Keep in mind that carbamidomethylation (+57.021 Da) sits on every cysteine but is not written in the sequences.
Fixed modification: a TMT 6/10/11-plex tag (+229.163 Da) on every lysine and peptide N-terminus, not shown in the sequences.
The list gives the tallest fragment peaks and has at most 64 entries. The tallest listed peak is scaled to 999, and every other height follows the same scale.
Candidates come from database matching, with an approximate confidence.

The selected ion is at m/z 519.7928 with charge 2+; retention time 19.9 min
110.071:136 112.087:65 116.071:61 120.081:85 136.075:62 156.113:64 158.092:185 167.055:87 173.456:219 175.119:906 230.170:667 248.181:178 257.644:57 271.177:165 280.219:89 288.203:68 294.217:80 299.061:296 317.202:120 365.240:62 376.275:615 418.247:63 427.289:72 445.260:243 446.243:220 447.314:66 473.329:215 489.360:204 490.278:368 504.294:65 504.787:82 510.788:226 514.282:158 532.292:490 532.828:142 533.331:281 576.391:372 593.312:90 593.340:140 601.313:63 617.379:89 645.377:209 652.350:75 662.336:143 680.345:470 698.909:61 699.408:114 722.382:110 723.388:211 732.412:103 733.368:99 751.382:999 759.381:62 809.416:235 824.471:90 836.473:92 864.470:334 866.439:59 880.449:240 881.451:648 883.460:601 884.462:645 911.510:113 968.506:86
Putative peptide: SEFSALR (highly likely)
PTMs: only the fixed ones
Monoisotopic mass: 1037.5708 Da
Mass error: +0.2 ppm
Share of listed intensity explained: 40%
Source protein: Mitochondrial calcium uniporter regulator 1 (MCUR1, Q96AQ8)
Organism: Homo sapiens
Order not shown by the fragments: none
Explained peaks: 751.382 -> b5, 175.119 -> y1, 230.170 -> intact tag, 680.345 -> b4, 864.470 -> b6, 510.788 -> p-18^2, 446.243 -> b2, 723.388 -> a5, 158.092 -> y1-17, 271.177 -> y2-17, 662.336 -> b4-18, 593.340 -> y5, 317.202 -> b1, 722.382 -> y6, 733.368 -> b5-18, 836.473 -> a6, 593.312 -> b3, 120.081 -> Imm-F, 652.350 -> a4, 288.203 -> y2, 112.087 -> Imm-R-17, 418.247 -> a2

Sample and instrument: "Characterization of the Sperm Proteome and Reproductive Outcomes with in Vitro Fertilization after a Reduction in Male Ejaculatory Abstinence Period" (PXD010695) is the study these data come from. Sampled organism(s): Homo sapiens. Experimental condition: material: sperm from semen; clinical group: normal. The peptides result from digestion with trypsin. The instrument was Orbitrap Fusion, and the fragmentation method was HCD.